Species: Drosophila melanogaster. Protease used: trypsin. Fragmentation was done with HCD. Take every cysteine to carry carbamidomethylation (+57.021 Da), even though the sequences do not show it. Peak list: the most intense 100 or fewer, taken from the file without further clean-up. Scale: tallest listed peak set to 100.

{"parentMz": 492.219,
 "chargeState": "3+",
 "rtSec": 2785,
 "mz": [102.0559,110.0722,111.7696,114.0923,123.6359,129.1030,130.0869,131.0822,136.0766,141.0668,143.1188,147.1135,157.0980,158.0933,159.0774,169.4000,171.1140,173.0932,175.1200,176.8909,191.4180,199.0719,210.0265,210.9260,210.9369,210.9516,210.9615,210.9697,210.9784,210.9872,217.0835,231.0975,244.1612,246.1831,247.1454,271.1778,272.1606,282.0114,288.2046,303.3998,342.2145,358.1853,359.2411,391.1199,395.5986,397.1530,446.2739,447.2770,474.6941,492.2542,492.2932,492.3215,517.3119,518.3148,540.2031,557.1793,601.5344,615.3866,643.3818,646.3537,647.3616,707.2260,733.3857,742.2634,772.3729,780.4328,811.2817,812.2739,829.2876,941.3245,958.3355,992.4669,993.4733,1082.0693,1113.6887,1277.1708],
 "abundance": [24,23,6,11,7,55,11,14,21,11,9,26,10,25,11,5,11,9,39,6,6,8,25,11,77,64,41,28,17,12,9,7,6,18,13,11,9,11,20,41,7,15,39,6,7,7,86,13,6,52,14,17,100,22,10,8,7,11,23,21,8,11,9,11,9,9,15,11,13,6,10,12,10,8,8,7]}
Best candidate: NACHGSDSEASALR [confident]
Mods: only the fixed ones
Molecular formula: C56H91N21O24S
Monoisotopic mass: 1473.6267 Da
Stretches of unproven order: N1-H4, S6-D7
Assigned peaks: 517.31 is y5, 446.27 is y4, 175.12 is y1, 359.24 is y3, 158.09 is a2, 102.06 is immonium E, 110.07 is immonium H, 518.31 is y5 isotope, 646.35 is y6, 288.20 is y2, 811.28 is b8-H2O, 447.28 is y4 isotope, 829.29 is b8, 992.47 is y10, 271.18 is y2-NH3, 742.26 is b7, 812.27 is b8-NH3, 993.47 is y10 isotope, 540.20 is b5, 958.34 is b9, 272.16 is internal-SAL, 733.39 is y7, 647.36 is y6 isotope, 342.21 is y3-NH3